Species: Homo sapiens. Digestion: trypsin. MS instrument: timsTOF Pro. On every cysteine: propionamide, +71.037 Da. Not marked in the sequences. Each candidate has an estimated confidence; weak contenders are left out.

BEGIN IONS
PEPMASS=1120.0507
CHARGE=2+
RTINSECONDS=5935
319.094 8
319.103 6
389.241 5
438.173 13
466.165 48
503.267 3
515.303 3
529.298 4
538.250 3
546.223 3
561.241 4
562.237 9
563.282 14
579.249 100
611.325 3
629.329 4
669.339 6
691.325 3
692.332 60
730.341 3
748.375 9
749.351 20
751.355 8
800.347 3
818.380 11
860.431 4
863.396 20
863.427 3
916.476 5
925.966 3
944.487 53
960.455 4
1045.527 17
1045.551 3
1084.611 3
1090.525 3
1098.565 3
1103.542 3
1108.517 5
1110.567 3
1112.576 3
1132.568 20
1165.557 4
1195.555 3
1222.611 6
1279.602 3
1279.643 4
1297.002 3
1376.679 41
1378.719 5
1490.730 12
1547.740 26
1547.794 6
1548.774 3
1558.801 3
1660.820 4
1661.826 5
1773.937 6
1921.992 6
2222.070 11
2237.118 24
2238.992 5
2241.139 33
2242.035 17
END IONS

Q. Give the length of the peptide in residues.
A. It contains 19 residues.

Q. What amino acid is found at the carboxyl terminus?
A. Lysine, i.e. K.

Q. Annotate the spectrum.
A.
319.094: b2
389.241: y3
438.173: a3
466.165: b3
561.241: b4-H2O
563.282: y4
579.249: b4
629.329: internal PFSTPV
669.339: internal PVGQCL
692.332: b5
730.341: y6-H2O
748.375: y6
749.351: b6
863.396: b7
944.487: y8
960.455: b8
1045.527: y9
1132.568: y10
1279.643: y11
1376.679: y12
1490.730: y13
1547.740: y14
1660.820: y15
1661.826: y15 isotope
1773.937: y16

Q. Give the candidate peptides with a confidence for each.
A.
1. (ac)-M(ox)EFLLGNPFSTPVGQCLEK 0.99